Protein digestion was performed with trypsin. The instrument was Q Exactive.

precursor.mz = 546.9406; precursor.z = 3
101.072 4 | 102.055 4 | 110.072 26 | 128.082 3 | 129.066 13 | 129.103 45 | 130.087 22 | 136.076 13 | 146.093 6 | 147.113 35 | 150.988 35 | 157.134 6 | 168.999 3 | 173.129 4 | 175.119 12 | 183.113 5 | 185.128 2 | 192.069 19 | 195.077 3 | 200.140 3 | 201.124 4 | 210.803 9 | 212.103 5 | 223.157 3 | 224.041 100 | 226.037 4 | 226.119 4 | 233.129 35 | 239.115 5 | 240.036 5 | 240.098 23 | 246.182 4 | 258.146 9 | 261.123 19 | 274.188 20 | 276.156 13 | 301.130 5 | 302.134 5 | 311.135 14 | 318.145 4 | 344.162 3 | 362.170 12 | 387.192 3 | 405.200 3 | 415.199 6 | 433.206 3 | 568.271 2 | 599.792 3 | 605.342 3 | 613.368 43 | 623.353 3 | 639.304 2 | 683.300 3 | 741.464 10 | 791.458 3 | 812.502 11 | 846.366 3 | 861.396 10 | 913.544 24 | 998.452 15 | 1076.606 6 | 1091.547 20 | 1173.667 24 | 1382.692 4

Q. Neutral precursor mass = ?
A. Mass (neutral) 1637.800 Da, computed as (m/z − 1.00728) × 3.

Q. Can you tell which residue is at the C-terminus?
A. K, lysine.

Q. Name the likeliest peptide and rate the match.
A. QQALSLHNENVEEK (confidence 0.99)

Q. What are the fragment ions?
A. 101.072 [a1] | 102.055 [immonium E] | 110.072 [immonium H] | 129.103 [y1-H2O] | 130.087 [y1-NH3] | 147.113 [y1] | 239.115 [b2-H2O] | 240.098 [b2-NH3] | 258.146 [y2-H2O] | 276.156 [y2] | 311.135 [b3-NH3] | 387.192 [y3-H2O] | 405.200 [y3] | 568.271 [b10^2] | 599.792 [y10^2] | 623.353 [b6-H2O] | 861.396 [y7] | 998.452 [y8] | 1382.692 [y12]

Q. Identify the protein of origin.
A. Chromosome partition protein Smc (smc, P51834), residues 364 to 377.

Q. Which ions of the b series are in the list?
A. b10.

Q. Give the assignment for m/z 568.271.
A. That peak, m/z 568.271, is b10^2: the first 10 residues (QQALSLHNEN), charge 2+.